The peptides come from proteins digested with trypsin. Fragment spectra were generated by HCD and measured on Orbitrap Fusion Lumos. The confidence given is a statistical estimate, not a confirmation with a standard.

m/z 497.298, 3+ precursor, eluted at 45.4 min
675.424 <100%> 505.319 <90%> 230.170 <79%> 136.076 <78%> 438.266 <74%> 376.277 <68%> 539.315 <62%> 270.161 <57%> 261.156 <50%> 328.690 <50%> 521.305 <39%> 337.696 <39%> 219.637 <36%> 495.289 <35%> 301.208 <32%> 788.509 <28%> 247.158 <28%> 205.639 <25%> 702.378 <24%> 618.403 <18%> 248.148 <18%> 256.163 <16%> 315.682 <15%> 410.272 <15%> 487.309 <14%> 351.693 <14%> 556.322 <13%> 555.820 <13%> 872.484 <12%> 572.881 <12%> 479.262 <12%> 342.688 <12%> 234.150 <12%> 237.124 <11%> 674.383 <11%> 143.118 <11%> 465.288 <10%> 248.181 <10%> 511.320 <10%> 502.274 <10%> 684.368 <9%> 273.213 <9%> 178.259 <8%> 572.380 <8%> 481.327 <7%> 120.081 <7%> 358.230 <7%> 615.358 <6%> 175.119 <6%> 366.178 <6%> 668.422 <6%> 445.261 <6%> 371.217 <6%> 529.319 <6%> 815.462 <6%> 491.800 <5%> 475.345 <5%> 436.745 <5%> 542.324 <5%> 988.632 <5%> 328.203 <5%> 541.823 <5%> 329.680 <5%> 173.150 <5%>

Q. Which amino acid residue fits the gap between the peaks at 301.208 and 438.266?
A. The gap is 137.058, which matches histidine (H), residue mass 137.059.

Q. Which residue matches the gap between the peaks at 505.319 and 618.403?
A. The observed gap, 113.084, agrees with the residue mass of leucine or isoleucine (L/I), 113.084.

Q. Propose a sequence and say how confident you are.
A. [TMT6plex]-AHTYLGIEK[TMT6plex]
Posterior probability: 99%

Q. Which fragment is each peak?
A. 376.277 y1, 505.319 y2, 618.403 y3, 675.424 y4, 788.509 y5, 301.208 b1, 438.266 b2, 219.637 b2^2+, 539.315 b3, 270.161 b3^2+, 702.378 b4, 351.693 b4^2+, 815.462 b5, 872.484 b6, 436.745 b6^2+, 487.309 y2-H2O, 521.305 b3-H2O, 261.156 b3-H2O^2+, 684.368 b4-H2O, 342.688 b4-H2O^2+, 273.213 a1, 410.272 a2, 511.320 a3, 674.383 a4, 136.076 imm Y, 230.170 cleaved tag

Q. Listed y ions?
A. y1, y2, y3, y4 and y5.

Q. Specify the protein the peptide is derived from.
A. Utrophin (Utrn, A0A8C2MXZ2), residues 218 to 226 (shared; other genes: 1).

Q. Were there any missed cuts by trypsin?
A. It has none.